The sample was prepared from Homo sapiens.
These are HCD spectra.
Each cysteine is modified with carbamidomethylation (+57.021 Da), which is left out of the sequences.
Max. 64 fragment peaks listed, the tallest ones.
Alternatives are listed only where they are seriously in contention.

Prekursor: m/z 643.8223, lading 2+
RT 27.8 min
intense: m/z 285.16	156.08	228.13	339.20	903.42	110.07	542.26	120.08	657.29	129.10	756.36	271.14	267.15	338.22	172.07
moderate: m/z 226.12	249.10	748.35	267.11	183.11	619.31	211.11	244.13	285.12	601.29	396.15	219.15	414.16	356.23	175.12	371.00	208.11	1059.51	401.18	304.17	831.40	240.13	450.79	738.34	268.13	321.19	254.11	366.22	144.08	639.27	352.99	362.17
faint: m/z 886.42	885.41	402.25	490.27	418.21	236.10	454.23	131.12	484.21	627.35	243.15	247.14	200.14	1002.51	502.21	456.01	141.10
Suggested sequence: INGVFVDKEEH
Confidence in the match: confident
Also possible: none close
Modified residues: none; Chemical formula: C57H87N15O19; Bond coverage: 9 of 10; Protein match: Na(+)/H(+) exchange regulatory cofactor NHE-RF3 (PDZK1, Q5T2W1); Species: Homo sapiens
Assigned peaks:
immonium H 110.07
immonium F 120.08
int NG-28 144.08
y1 156.08
int NG 172.07
a2 200.14
b2-17 211.11
int VF-28 219.15
b2 228.13
int DK 244.13
int VF 247.14
y2-18 267.11
b3-18 267.15
b3-17 268.13
int NGV 271.14
y2 285.12
b3 285.16
int GVF 304.17
int FVD 362.17
b4-18 366.22
y3-18 396.15
y3 414.16
int NGVF 418.21
int FVDK 490.27
int DKEE 502.21
y4 542.26
y5-18 639.27
y5 657.29
y6-18 738.34
y6 756.36
y7-18 885.41
y7 903.42
y9 1059.51